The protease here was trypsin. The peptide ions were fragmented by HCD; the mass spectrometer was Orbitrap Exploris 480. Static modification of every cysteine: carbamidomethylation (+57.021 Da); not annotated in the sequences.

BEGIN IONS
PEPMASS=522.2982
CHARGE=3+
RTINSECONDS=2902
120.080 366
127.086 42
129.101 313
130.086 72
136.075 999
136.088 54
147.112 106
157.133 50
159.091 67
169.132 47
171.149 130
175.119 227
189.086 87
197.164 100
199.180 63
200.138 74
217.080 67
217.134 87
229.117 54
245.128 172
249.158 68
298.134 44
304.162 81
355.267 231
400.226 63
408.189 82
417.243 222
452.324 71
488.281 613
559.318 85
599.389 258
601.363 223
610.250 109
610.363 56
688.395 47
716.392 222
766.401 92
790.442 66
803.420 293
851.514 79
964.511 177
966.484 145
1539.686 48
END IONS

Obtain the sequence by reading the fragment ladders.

In neutral form, the 3+ precursor at m/z 522.2982 has a mass of 1563.873 Da.

y series, C-terminal end first, starting from the mass of water plus a proton (19.018):
y1 175.119: +156.101 = R
y2 304.162: +129.043 = E
y3 417.243: +113.081 = L/I
y4 488.281: +71.038 = A
y5 601.363: +113.082 = L/I
y6 716.392: +115.029 = D
y7 803.420: +87.028 = S
y8 966.484: +163.064 = Y
Interval from the last y ion to the full peptide (MH+): 598.40 = a stretch of undetermined residues

b-ion ladder, read starting at the N-terminus, from a single proton (1.007):
b? 355.267: +354.260 = a stretch of undetermined residues
b? 452.324: +97.057 = P
b? 599.389: +147.065 = F
b? 964.511: +365.122 = a stretch of undetermined residues

So far the sequence reads [354.260 Da]PFYSDLALER, with masses in place of the unread parts. Mass does not tell L from I, so L stands for either.

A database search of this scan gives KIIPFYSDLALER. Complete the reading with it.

The gap of 354.260 is KII, calculated 354.263.
Whole peptide: calculated 1563.866 Da, measured 1563.873.

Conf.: firm, 99%
Fragment matches:
175.119,y1
304.162,y2
417.243,y3
488.281,y4
601.363,y5
716.392,y6
803.420,y7
966.484,y8
355.267,b3
452.324,b4
599.389,b5
964.511,b8
169.132,b3-H2O++
217.134,internal PF-CO
229.117,internal DL
245.128,internal PF
408.189,internal PFY
610.250,internal PFYSD
120.080,Imm-F
136.075,Imm-Y